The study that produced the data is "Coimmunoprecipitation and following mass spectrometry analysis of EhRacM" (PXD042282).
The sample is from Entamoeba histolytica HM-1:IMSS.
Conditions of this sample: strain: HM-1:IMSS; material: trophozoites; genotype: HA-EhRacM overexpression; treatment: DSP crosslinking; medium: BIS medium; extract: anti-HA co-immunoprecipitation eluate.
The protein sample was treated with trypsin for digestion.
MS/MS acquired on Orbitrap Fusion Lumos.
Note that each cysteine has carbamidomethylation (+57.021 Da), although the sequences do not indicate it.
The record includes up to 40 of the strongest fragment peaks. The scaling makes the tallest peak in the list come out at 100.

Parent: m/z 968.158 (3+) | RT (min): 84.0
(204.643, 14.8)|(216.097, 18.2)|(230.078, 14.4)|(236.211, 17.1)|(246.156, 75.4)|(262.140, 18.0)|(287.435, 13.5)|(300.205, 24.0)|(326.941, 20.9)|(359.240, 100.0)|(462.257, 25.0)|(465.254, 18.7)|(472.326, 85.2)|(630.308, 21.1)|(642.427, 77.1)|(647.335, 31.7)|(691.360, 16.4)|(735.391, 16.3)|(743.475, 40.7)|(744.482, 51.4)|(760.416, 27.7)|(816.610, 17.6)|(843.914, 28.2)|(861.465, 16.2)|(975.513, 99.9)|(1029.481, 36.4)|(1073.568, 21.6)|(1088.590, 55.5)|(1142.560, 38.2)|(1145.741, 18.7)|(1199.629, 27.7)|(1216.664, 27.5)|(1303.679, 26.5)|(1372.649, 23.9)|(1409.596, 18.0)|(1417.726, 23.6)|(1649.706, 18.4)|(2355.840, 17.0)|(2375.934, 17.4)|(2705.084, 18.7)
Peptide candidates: {"LKGEDLEDEITELNSQINTLNATVDK": 0.99}
Molecular formula: C122H204N32O49
Share of listed intensity explained: 43%
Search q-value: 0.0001
Source protein: Myosin heavy chain (EHI_110180, C4LU72)
Order not fixed by the main ion series: L1-E9, T11-E12, N21-A22, T23-V24, D25-K26
Explained peaks: 216.097 -> SQ internal, 262.140 -> y2, 462.257 -> y4, 630.308 -> y6-NH3, 647.335 -> y6, 760.416 -> y7, 843.914 -> b15^2+, 861.465 -> y8, 975.513 -> y9, 1029.481 -> b9, 1088.590 -> y10, 1142.560 -> b10, 1199.629 -> y11-NH3, 1216.664 -> y11, 1303.679 -> y12, 1372.649 -> b12, 1417.726 -> y13